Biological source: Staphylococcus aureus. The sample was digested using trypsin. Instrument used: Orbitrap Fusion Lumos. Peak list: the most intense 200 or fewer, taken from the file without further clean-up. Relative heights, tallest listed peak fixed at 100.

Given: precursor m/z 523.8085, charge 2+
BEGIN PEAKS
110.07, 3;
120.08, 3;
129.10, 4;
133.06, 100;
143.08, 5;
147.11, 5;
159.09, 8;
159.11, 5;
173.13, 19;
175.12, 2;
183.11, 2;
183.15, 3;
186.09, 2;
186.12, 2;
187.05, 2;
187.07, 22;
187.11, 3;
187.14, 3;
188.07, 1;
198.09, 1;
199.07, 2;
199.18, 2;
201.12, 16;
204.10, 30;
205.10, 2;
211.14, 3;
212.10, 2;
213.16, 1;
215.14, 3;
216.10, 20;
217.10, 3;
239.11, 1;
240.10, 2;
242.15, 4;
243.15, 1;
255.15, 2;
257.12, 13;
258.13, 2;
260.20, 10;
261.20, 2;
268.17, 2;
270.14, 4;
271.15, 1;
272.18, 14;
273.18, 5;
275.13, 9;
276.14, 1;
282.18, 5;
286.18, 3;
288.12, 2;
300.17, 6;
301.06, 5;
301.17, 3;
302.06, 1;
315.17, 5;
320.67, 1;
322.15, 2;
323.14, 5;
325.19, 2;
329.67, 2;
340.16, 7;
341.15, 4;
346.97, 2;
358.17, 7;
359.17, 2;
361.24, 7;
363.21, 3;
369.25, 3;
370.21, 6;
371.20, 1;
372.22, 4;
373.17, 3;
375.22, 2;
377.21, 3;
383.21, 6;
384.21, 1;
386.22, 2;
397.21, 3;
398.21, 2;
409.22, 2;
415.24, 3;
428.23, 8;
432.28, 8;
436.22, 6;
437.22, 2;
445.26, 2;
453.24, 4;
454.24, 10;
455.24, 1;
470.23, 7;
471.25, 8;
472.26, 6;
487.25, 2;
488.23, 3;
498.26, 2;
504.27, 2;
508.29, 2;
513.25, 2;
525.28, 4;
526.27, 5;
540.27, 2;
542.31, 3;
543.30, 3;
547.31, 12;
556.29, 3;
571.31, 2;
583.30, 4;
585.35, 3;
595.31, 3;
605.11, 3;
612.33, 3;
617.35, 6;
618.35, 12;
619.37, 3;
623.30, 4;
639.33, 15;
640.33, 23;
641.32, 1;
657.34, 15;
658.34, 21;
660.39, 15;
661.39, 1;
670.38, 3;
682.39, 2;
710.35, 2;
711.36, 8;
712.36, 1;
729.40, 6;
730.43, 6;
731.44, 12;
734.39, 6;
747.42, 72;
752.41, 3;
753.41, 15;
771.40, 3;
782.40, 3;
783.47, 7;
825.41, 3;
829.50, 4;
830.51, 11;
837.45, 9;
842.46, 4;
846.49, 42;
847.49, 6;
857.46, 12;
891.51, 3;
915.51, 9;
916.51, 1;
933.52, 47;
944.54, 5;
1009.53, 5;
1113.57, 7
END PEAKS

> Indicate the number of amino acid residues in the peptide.
The peptide has 10 residues.

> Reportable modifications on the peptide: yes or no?
No, none.

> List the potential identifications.
LSVSIDATIK (99%)

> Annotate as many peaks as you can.
147.11	y1
260.20	y2
361.24	y3
432.28	y4
547.31	y5
660.39	y6
747.42	y7
846.49	y8
933.52	y9
201.12	b2
129.10	y1-H2O
915.51	y9-H2O
183.11	b2-H2O
282.18	b3-H2O
173.13	a2
268.17	int. ATI-H2O
286.18	int. ATI
288.12	int. DAT
261.20	y2 isotope
661.39	y6 isotope
847.49	y8 isotope
916.51	y9-H2O isotope
Likely interfering peptide: TNVLIEDLK, 2+, precursor 522.80. Ions: b2 216.10, b3 315.17, y3 375.22, y4 504.27, y5 617.35, y7 829.50